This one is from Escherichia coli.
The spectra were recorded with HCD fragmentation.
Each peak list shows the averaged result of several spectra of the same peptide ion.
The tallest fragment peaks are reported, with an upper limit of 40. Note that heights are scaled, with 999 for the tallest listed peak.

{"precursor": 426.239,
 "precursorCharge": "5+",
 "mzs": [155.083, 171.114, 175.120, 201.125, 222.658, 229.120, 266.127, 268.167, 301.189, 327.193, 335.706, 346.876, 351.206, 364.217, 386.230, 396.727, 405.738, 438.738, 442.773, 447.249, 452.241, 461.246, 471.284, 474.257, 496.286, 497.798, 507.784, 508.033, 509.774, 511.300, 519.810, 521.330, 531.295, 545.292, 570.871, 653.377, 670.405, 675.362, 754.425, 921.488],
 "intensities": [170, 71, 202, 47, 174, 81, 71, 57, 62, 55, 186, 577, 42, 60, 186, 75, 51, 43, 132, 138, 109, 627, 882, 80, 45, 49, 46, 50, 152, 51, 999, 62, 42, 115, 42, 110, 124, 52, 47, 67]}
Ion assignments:
175.120,y1
222.658,y3 2+
670.405,y5
335.706,y5 2+
386.230,y6 2+
442.773,y7 2+
471.284,y8 2+
519.810,y9 2+
346.876,y9 3+
266.127,b2
921.488,b8
461.246,b8 2+
509.774,b9 2+
545.292,b10 2+
653.377,y5-NH3
327.193,y5-NH3 2+
754.425,y6-NH3
511.300,y9-NH3 2+
452.241,b8-H2O 2+
155.083,int(PG)
171.114,int(GI)
201.125,int(VE-CO)
229.120,int(VE)
268.167,int(PGI)
496.286,int(PELR)
Peptide candidates:
#1 HQKVVEEAPAPGITPELRR	99%
Molecular formula: C93H155N29O28; Calculated monoisotopic mass: 2126.1596 Da; Share of listed intensity explained: 86%; Bond coverage: 10 of 18; Species: Escherichia coli